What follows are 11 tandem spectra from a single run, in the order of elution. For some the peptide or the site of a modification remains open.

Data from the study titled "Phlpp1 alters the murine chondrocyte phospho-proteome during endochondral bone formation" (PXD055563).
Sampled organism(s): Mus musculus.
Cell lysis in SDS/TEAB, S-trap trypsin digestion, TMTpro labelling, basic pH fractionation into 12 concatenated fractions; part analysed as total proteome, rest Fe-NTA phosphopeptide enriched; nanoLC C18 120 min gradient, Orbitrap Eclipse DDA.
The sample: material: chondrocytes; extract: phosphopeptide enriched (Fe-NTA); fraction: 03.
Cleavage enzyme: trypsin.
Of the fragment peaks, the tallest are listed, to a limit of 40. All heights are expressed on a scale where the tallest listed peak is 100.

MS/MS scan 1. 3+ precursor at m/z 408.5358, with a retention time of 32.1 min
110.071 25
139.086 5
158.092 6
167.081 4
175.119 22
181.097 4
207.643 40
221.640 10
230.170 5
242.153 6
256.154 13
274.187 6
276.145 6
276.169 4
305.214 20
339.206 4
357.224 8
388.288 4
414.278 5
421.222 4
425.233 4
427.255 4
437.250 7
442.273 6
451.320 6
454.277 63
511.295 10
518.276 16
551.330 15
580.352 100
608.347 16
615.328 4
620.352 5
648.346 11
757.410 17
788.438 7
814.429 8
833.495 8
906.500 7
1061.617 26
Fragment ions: y1 175.119, y2 274.187, y3 421.222, y4 518.276, y5 615.328, b1 442.273, b1^2 221.640, y1-NH3 158.092, y3-CH4SO 357.224, y4-CH4SO 454.277, y5-CH4SO 551.330, b2-H3PO4 511.295, b2-H3PO4^2 256.154, b3-H3PO4 608.347, a1 414.278, imm. H 110.071, tag ion 305.214
Call: (tmtpro)-HS(ph)PPM(ox)VR
Est. probability: 0.99
Explained intensity: 46%
Protein: Phosphoribosyl pyrophosphate synthase-associated protein 2 (Prpsap2, Q8R574)
Residues whose order the peaks leave open: none

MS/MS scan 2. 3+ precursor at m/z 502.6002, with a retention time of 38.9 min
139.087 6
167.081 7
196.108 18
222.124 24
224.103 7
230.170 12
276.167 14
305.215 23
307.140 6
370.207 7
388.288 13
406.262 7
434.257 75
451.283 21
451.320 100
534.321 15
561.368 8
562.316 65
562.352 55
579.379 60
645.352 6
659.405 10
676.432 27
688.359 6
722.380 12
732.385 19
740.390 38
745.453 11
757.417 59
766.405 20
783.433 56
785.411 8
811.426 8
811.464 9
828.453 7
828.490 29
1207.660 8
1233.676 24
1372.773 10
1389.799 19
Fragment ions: y1 451.320, y2 579.379, y3 676.432, b1 434.257, b2 562.316, y2-H2O 561.368, y2-NH3 562.352, y3-NH3 659.405, y4-H3PO4 745.453, b3-H2O 645.352, b4-H3PO4 732.385, a1 406.262, a2 534.321, tag ion 305.215
Call: (tmtpro)-EQTS(ph)PQK(tmtpro)
Est. probability: 0.80
Not ruled out: (tmtpro)-EQT(ph)SPQK(tmtpro) (0.20)
These differ only in where the modification sits.
Protein: Protein ELYS (Ahctf1, Q8CJF7)

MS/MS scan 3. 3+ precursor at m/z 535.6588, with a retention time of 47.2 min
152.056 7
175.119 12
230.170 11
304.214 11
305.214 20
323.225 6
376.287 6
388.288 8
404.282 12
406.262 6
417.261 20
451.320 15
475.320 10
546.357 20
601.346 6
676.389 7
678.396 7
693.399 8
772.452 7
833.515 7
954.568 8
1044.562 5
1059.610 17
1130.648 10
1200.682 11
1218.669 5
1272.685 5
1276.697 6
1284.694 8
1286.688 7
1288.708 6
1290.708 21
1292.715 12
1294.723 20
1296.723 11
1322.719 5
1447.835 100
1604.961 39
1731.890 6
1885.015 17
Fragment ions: y1 175.119, y2^2 304.214, y4 833.515, y4^2 417.261, y6 1059.610, y7 1130.648, y8^2 601.346, b1 404.282, b2 475.320, b3 546.357, b5 772.452, a1 376.287, p 1604.961, tag ion 305.214
Call: (tmtpro)-VAAPEPEK(tmtpro)R
Est. probability: 0.99
Explained intensity: 38%
Protein: Inhibitor of nuclear factor kappa-B kinase-interacting protein (Ikbip, Q9DBZ1)
Residues whose order the peaks leave open: P4-E5, P6-E7

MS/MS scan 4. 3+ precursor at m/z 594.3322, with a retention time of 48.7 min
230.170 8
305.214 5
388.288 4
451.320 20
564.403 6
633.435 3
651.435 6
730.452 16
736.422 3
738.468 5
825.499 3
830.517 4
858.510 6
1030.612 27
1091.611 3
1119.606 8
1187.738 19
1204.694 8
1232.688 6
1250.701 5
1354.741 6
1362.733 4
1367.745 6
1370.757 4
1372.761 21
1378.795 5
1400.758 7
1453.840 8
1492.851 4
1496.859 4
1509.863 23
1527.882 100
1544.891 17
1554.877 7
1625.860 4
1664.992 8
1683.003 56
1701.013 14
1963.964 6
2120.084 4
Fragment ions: y1 451.320, y2 564.403, y3 651.435, y4 738.468, y5 825.499, b4-H3PO4 730.452, b5-H3PO4 858.510, b8-H3PO4 1119.606, b9-H3PO4 1232.688, a3 633.435, tag ion 305.214
Call: (tmtpro)-RTVS(ph)QSSSLK(tmtpro)
Est. probability: 0.80
Not ruled out: (tmtpro)-RT(ph)VSQSSSLK(tmtpro) (0.15)
These differ only in where the modification sits.
Protein: AF4/FMR2 family member 4 (Aff4, Q9ESC8)

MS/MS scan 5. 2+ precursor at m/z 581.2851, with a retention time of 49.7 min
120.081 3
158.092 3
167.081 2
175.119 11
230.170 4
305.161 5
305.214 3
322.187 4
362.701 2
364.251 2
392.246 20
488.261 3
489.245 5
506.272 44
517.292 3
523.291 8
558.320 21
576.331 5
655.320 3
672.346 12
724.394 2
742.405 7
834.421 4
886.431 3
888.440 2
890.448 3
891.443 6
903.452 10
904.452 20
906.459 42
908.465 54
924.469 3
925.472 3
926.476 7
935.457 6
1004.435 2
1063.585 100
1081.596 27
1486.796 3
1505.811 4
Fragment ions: y1 175.119, y2 322.187, y4 506.272, b1 392.246, y1-NH3 158.092, y2-NH3 305.161, y4-H2O 488.261, y4-NH3 489.245, y6-H3PO4 672.346, b3-H3PO4 558.320, b5-H3PO4 742.405, a1 364.251, imm. F 120.081, tag ion 305.214
Call: (tmtpro)-SPS(ph)PSFR
Est. probability: 0.98
Explained intensity: 30%
Protein: Choline-phosphate cytidylyltransferase A (Pcyt1a, P49586)
Residues whose order the peaks leave open: P2-S3, P4-S5

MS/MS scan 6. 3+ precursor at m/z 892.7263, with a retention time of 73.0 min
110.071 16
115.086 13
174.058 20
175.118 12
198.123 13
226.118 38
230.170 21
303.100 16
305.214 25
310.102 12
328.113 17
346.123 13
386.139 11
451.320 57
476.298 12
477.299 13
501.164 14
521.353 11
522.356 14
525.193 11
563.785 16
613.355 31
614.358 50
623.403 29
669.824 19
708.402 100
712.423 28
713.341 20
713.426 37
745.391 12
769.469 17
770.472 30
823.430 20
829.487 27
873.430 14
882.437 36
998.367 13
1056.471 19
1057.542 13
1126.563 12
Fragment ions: y1 451.320, y3 708.402, y4 823.430, y6 1057.542, b1 174.058, b2 303.100, y7-H3PO4 1126.563, y7-H3PO4^2 563.785, y9-H3PO4^2 669.824, y10-H3PO4^2 713.341, y14-H3PO4^2 882.437, b3-H2O 386.139, b4-H2O 501.164, internal PQ-CO 198.123, internal PQ 226.118, internal ETD-H2O 328.113, internal ETD 346.123, imm. H 110.071, tag ion 305.214
Call: (ac)-METDAPQPGLASPDS(ph)PHDPC(cam)K(tmtpro)
Est. probability: 0.99
Explained intensity: 53%
Protein: RNA-binding protein Musashi homolog 1 (Msi1, Q61474)
Residues whose order the peaks leave open: T3-S15, P16-H17, P19-C20

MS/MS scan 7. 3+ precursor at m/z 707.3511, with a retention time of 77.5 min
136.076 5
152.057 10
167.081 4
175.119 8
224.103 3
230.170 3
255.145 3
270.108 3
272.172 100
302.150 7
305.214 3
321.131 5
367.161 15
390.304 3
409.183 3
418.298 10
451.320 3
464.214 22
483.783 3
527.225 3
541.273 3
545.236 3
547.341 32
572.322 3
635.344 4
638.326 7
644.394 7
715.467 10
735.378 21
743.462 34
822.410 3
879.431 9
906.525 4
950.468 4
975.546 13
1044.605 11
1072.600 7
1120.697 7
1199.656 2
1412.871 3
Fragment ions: y1 175.119, y2 272.172, y5 541.273, y6 638.326, y7 735.378, y8 822.410, y9 879.431, y10 950.468, b1 418.298, b2 547.341, b3 644.394, b4 743.462, b5 906.525, y2-NH3 255.145, b6-H3PO4 975.546, b7-H3PO4 1072.600, a1 390.304, a4 715.467, internal PGD 270.108, internal PPGD 367.161, internal PPPGD 464.214, imm. Y 136.076, tag ion 305.214
Call: (tmtpro)-LEPVYS(ph)PAGSPPPGDPR
Est. probability: 0.99
Explained intensity: 81%
Protein: Ribosomal protein S6 kinase alpha-4 (Rps6ka4, Q9Z2B9)
Residues whose order the peaks leave open: S6-P7, P13-D15

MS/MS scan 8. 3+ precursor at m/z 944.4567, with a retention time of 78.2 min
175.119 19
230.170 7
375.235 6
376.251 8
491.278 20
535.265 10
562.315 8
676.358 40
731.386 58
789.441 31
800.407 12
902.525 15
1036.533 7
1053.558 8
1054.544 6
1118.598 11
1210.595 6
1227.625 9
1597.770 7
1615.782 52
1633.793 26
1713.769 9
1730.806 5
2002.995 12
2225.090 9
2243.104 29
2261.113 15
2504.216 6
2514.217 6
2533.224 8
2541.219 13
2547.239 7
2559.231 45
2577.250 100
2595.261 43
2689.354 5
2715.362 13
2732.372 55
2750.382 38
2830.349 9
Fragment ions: y1 175.119, y3 375.235, y4 535.265, y6 731.386, y15 1713.769, b1 376.251, b2 491.278, b3 562.315, b4 676.358, b5 789.441, b6 902.525, b8 1118.598, y7-H3PO4 800.407, y9-H3PO4 1053.558, y11-H3PO4 1227.625, y15-H3PO4 1615.782, y16-H3PO4 1730.806, y21-H3PO4 2243.104, b17-H3PO4 2002.995
Call: (tmtpro)-ADANLLTDTGTESSPRS(ph)PVC(cam)SLR
Est. probability: 0.75
Not ruled out: (tmtpro)-ADANLLTDTGTESS(ph)PRSPVC(cam)SLR (0.15)
These differ only in where the modification sits.
Protein: Exosome complex component RRP46 (Exosc5, Q9CRA8)

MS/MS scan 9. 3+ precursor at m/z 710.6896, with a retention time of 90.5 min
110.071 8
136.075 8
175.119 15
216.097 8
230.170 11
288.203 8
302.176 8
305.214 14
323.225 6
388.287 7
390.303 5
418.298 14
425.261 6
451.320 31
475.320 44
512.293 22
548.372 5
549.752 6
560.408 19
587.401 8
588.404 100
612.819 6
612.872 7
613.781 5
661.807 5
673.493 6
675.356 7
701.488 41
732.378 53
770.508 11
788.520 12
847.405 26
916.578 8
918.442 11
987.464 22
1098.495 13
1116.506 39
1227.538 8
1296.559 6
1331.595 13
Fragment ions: y1 175.119, y2 288.203, y3 425.261, y4 512.293, y5 675.356, y6 732.378, y7 847.405, y8 918.442, b1 418.298, b2 475.320, b3 588.404, b4 701.488, b5 788.520, b6 916.578, y9-H3PO4 987.464, y10-H3PO4 1116.506, y12-H3PO4 1331.595, b5-H2O 770.508, a1 390.303, a3 560.408, a4 673.493, internal SQ 216.097, imm. H 110.071, imm. Y 136.075, tag ion 305.214
Call: (tmtpro)-LGLLSQES(ph)ADGYSHLR
Est. probability: 0.99
Explained intensity: 80%
Protein: Ankycorbin (Rai14, Q9EP71)
Residues whose order the peaks leave open: E7-S8

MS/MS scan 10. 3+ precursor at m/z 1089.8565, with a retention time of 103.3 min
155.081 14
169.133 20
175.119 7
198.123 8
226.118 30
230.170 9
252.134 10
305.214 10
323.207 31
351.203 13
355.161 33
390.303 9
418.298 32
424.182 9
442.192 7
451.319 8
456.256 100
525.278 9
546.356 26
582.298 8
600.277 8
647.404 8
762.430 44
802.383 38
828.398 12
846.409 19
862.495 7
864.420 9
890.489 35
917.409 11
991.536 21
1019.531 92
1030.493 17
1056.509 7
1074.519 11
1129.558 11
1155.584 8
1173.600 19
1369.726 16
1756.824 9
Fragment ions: y1 175.119, y4 456.256, b1 418.298, b2 546.356, b3 647.404, b4 762.430, b5 890.489, b6 1019.531, b8 1173.600, b10 1369.726, y5-H3PO4 525.278, y8-H3PO4 846.409, y10-H3PO4 1074.519, a1 390.303, a5 862.495, a6 991.536, internal PG 155.081, internal PQ-CO 198.123, internal PQ 226.118, internal PGP 252.134, internal PGPV 351.203, internal QEP 355.161, internal PQES 442.192, tag ion 305.214
Call: (tmtpro)-LQTDQEPGPVPQESWVLDGYTS(ph)PPSR
Est. probability: 0.98
Explained intensity: 73%
Protein: Neuron navigator 1 (Nav1, A0A589P973)
Residues whose order the peaks leave open: P7-G8, P9-V10, P11-S22, P23-S25

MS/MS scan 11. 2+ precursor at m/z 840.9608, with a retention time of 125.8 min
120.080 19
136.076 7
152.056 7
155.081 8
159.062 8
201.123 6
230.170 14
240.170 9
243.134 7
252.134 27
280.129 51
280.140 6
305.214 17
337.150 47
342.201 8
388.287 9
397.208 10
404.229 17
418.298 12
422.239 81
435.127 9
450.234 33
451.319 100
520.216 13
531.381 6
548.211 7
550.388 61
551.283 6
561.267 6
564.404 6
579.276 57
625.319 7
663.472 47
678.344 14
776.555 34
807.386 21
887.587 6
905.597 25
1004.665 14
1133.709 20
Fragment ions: y1 451.319, y2 550.388, y3 663.472, y4 776.555, y5 905.597, y6 1004.665, y7 1133.709, b4 435.127, b5 548.211, y5-H2O 887.587, b3-H3PO4 280.129, b4-H3PO4 337.150, b5-H3PO4 450.234, b6-H3PO4 579.276, b7-H3PO4 678.344, b8-H3PO4 807.386, a5 520.216, internal PG 155.081, internal IE 243.134, internal IEV 342.201, internal PGIE 397.208, internal PGIEVE 625.319, tag ion 305.214
Call: (ac)-AS(ph)PGIEVELLVK(tmtpro)
Est. probability: 0.99
Explained intensity: 71%
Protein: Up-regulator of cell proliferation (Urgcp, Q5NCI0)
Residues whose order the peaks leave open: A1-G4